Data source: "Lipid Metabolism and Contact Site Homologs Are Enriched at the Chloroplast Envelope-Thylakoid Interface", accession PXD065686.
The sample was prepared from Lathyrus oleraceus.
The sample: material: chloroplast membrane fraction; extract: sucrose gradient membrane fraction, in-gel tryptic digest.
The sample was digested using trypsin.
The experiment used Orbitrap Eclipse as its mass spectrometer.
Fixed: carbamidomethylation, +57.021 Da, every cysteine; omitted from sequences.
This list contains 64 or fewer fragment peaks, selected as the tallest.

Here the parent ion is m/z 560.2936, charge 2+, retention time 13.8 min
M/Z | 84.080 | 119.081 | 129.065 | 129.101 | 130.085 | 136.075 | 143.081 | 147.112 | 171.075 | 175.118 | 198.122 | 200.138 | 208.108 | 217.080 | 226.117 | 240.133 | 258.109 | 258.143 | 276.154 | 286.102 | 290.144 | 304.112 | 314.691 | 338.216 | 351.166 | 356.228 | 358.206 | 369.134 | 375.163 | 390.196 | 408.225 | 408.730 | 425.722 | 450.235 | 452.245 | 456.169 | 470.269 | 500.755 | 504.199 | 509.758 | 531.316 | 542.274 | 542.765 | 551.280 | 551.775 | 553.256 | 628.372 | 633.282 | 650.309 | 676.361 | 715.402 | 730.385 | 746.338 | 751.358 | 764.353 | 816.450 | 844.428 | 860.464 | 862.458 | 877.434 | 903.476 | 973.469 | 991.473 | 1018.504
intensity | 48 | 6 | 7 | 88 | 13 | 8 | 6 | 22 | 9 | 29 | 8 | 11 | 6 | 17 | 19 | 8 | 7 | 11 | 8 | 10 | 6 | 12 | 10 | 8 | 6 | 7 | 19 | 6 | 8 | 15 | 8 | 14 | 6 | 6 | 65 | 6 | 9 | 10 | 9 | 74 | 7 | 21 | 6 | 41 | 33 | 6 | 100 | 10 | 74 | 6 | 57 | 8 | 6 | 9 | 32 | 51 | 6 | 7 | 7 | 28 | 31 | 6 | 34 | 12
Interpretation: KNINPYNEK
Match confidence: high
Modifications: none; Theoretical neutral mass: 1118.5720 Da; Precursor mass error: +0.6 ppm; Intensity explained: 44%; Source protein: peptidylprolyl isomerase (KIW84_046351, A0A9D4XLM0); Location: 83-91; Taxon: Pisum sativum; Order not shown by the fragments: none
Peak identities: 84.080: imm K-NH3, 129.101: y1-H2O, 130.085: y1-NH3, 136.075: imm Y, 147.112: y1, 226.117: b2-NH3, 258.143: y2-H2O, 276.154: y2, 338.216: b3-H2O, 356.228: b3, 375.163: NPY internal, 390.196: y3, 470.269: b4, 551.280: parent-H2O^2+, 551.775: parent-NH3^2+, 553.256: y4, 633.282: y5-NH3, 650.309: y5, 730.385: b6, 746.338: y6-H2O, 764.353: y6, 844.428: b7, 877.434: y7, 973.469: b8, 991.473: y8